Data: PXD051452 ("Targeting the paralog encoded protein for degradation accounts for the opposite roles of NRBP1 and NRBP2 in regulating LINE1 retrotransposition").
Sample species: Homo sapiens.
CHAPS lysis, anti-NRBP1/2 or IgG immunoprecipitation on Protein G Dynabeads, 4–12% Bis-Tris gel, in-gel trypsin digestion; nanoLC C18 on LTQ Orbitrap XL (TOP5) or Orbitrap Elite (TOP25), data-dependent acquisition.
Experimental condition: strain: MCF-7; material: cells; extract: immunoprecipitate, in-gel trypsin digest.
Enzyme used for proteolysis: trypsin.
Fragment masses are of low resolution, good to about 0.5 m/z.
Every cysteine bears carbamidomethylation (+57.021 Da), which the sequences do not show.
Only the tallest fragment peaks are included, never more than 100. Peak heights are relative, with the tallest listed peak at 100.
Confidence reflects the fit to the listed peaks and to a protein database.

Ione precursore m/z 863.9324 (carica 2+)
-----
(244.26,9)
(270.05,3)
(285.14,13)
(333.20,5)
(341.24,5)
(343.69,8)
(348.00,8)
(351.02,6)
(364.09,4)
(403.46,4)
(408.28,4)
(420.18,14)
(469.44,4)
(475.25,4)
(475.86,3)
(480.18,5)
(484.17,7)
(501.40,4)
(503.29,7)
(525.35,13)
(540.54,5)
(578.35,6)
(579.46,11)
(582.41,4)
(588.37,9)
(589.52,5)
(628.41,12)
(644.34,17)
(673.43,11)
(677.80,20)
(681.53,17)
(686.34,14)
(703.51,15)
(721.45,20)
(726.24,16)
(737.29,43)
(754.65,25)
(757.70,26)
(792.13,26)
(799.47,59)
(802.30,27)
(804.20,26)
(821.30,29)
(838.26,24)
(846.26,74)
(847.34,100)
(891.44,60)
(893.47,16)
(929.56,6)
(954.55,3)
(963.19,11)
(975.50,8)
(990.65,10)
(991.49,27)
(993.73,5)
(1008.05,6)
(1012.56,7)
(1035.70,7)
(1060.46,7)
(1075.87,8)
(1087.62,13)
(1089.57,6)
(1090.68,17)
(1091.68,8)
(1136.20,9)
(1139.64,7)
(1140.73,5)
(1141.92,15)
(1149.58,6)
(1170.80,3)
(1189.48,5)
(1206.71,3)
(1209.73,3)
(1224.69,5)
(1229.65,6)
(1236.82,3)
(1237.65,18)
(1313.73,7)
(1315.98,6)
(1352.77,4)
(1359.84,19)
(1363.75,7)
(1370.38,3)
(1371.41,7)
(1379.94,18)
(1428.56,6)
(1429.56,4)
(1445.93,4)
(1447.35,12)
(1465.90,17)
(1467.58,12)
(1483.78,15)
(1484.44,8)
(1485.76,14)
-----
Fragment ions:
244.26  y2 +PK
501.40  y5 +SGL
588.37  y6 +S
703.51  y7 +D
804.20  y8 +T
891.44  y9 +S
990.65  y10 +V
1089.57  y11 +V
737.29  b6
1139.64  b10
1313.73  b12 +SS
1483.78  b14 +GL
484.17  y5-NH3
686.34  y7-NH3
1140.73  b10 13C
Peptide call: LVYDM[Oxidation]VVSTDSSGLPK
Confidence: near certain, 99%
Modified residues: oxidation on M5
Chemical formula: C75H123N17O27S
Calculated mass: 1725.8495 Da
Error: +0.4 ppm
Share of listed intensity explained: 19%
Bonds covered: 9 of 15
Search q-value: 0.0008
Source protein: Protein GREB1 (GREB1, Q4ZG55)
Precursor neutral mass: 1725.850 Da
Residues the ladder does not order: L1-M5, G13-L14, P15-K16